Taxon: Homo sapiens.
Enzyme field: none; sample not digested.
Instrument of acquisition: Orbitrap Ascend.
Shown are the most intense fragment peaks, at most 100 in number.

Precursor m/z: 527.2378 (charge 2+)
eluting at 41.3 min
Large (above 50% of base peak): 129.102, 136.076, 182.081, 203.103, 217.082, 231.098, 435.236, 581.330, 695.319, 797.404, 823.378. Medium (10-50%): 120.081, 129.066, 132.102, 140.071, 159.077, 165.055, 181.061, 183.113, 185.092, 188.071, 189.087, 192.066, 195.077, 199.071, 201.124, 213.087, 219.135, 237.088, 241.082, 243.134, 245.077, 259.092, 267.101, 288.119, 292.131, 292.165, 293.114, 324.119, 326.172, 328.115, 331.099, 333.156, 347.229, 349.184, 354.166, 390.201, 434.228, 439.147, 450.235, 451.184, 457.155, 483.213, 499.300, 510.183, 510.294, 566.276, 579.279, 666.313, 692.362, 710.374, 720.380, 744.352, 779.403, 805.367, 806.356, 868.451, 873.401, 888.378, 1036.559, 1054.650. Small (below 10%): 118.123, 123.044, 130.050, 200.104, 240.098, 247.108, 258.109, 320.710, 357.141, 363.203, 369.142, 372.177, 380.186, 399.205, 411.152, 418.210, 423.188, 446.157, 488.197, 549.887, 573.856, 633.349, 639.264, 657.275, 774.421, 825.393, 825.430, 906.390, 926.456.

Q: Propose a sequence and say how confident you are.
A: TEQEMPRY
Match confidence: 0.98

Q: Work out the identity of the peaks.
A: y6 = 823.378; b2 = 231.098; y3 = 435.236; y1 = 182.081; a2 = 203.103; imm(Y) = 136.076; y5 = 695.319; y6-H2O = 805.367; b2-H2O = 213.087; y4 = 566.276; y6-NH3 = 806.356; y3-NH3 = 418.210; b4 = 488.197

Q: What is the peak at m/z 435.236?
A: The signal at m/z 435.236 corresponds to y3, namely the last 3 residues (PRY), charge 1+.

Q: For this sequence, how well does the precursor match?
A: +1.3 ppm, based on a calculated m/z of 527.2371.